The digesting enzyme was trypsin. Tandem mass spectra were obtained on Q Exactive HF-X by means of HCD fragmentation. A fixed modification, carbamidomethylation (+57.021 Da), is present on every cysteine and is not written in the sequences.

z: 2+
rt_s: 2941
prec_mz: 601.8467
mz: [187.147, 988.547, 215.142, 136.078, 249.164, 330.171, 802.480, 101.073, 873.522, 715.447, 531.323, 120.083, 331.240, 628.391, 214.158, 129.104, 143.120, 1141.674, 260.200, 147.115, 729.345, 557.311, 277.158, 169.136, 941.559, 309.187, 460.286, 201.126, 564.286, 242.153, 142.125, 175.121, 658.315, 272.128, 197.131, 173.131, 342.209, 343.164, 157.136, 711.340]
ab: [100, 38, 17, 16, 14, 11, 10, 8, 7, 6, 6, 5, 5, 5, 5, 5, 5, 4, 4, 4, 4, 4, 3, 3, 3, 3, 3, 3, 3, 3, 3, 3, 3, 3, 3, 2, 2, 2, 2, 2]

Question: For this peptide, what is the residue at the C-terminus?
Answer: K, lysine.

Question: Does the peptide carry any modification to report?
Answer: No modifications to list.

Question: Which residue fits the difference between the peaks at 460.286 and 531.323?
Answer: Here the gap is 71.037, a match for alanine (A) with its residue mass of 71.037.

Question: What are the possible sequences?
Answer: TIDASLAAEALK
Assignment confidence: 0.99

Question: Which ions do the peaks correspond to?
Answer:
- 187.147: a2
- 988.547: y10
- 215.142: b2
- 330.171: b3
- 802.480: y8
- 873.522: y9
- 715.447: y7
- 531.323: y5
- 331.240: y3
- 129.104: y1-H2O
- 260.200: y2
- 147.115: y1
- 460.286: y4
- 201.126: int(SL)
- 272.128: int(AAE)
- 197.131: b2-H2O
- 173.131: int(SL-CO)
- 343.164: int(AAEA)

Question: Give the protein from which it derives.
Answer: Chromosomal replication initiator protein DnaA (dnaA, A0A1D2KLJ2, Brochothrix thermosphacta), residues 332 to 343.

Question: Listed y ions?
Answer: y1, y2, y3, y4, y5, y7, y8, y9 and y10.

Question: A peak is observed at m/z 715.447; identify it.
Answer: m/z 715.447, ion y7, the last 7 residues (LAAEALK), charge 1+.